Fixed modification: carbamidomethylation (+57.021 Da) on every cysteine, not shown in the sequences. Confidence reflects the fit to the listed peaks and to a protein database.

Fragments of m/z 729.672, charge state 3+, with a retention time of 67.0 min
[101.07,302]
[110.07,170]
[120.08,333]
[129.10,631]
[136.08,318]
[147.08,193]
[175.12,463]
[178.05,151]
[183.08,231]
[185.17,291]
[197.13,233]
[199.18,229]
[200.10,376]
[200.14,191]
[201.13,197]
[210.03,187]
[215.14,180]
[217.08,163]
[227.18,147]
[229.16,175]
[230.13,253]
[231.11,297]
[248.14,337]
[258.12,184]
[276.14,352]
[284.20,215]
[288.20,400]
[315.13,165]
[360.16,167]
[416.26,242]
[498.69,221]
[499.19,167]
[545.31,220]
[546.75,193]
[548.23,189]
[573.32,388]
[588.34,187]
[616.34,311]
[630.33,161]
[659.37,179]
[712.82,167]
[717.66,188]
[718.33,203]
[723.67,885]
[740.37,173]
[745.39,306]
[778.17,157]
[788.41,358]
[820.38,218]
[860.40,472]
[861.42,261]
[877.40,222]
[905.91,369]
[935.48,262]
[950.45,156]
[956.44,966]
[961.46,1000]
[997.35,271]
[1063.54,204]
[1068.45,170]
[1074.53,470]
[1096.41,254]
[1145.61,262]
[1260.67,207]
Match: QFTGGGSQDNVITDEAELQR and a sodium ion in place of a proton (+21.982 Da), position not fixed by the fragments
Probability correct: 0.90
Neutral mass: 2185.994 Da
Annotation:
961.46	y8
956.44	y18^2
723.67	prec-H2O^3
860.40	y7
1074.53	y9
175.12	y1
905.91	y17^2
276.14	b2
248.14	a2
120.08	immonium F
616.34	y5
745.39	y6
101.07	a1
997.35	b10-NH3
1096.41	b11-NH3
416.26	y3
197.13	IT-H2O internal
877.40	y16^2
545.31	y4
820.38	y14^2
258.12	b2-H2O
215.14	IT internal
360.16	b3-NH3
712.82	y12^2
217.08	TD internal

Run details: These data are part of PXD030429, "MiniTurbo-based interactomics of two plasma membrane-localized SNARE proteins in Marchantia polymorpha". The sample derives from Marchantia polymorpha. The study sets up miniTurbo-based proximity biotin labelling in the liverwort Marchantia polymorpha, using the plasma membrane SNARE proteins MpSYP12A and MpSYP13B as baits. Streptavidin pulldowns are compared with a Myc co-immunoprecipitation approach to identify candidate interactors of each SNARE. Proteolytic enzyme: trypsin. Spectra were acquired by HCD fragmentation; the instrument was Q Exactive.